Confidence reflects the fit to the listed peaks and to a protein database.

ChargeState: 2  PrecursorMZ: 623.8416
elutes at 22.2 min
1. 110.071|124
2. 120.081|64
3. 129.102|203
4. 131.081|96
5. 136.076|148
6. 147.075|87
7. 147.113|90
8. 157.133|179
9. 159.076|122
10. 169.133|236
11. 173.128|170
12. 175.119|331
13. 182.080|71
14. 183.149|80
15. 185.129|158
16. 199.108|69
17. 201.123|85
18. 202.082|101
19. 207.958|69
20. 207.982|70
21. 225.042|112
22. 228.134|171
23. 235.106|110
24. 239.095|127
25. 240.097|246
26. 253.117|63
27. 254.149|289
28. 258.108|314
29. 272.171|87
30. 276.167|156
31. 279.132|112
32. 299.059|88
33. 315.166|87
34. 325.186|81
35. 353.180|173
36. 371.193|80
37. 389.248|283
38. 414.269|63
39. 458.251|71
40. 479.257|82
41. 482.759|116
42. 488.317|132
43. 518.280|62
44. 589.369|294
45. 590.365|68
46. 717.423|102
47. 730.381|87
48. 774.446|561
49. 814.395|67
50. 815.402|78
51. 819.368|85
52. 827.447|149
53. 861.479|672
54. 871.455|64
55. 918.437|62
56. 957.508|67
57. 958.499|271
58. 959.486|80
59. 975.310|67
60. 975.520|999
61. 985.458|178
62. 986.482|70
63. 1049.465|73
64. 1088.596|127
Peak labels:
175.119: y(1)
276.167: y(2)
389.248: y(3)
488.317: y(4)
589.369: y(5)
717.423: y(6)
774.446: y(7)
861.479: y(8)
975.520: y(9)
1088.596: y(10)
159.076: b(2)
957.508: y(9)-H2O
958.499: y(9)-NH3
479.257: y(9)-H2O++
254.149: b(3)-H2O
131.081: a(2)
173.128: internal SI-CO
201.123: internal SI
202.082: internal NS
228.134: internal IN
315.166: internal SIN
Sequence: ASINSGQTVLTR
Conf.: 0.99
Other candidates: n/a
Elemental formula: C51H91N17O19
Calculated monoisotopic mass: 1245.6677 Da
Matched intensity: 53%
Bonds covered: 10 of 11
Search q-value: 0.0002
Measured neutral mass: 1245.669 Da

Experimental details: Peptides were generated by digestion with trypsin. How were the spectra acquired? On Q Exactive, using HCD.